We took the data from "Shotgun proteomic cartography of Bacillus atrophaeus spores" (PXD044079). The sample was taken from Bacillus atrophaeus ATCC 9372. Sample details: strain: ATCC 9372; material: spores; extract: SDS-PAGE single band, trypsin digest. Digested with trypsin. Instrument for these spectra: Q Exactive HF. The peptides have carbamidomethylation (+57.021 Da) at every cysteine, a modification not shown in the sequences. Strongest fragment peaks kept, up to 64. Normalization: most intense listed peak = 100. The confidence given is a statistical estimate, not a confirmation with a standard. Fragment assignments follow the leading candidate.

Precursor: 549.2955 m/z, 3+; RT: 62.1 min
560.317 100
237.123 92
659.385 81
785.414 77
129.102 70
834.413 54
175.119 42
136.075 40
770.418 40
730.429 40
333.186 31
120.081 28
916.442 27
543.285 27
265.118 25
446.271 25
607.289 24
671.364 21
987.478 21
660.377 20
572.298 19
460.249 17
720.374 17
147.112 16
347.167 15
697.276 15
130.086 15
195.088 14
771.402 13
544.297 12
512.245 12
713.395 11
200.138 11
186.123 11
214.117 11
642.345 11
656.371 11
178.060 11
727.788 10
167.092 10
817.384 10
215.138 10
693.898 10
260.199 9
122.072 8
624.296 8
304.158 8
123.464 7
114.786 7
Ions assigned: {"175.119": "y1 +R", "333.186": "y3 +GT", "446.271": "y4 +L", "560.317": "y5 +N", "659.385": "y6 +V", "730.429": "y7 +A", "572.298": "b5", "671.364": "b6 +V", "785.414": "b7 +N", "916.442": "b8 +M", "987.478": "b9 +A", "642.345": "y6-NH3", "713.395": "y7-NH3", "543.285": "p-H2O(3+)", "186.123": "VN-CO internal", "214.117": "VN internal"}
Peptide call: KVNTEVNMAVNLGTR (0.99)
Mass error: +1.8 ppm; Bond coverage: 9 of 14; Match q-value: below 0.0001; From protein: non-reducing end alpha-L-arabinofuranosidase (BATR1942_12120, A0ABN3ZCB6); Organism: Bacillus atrophaeus; Observed mass: 1644.865 Da; Residues the ladder does not order: K1-E5, G13-T14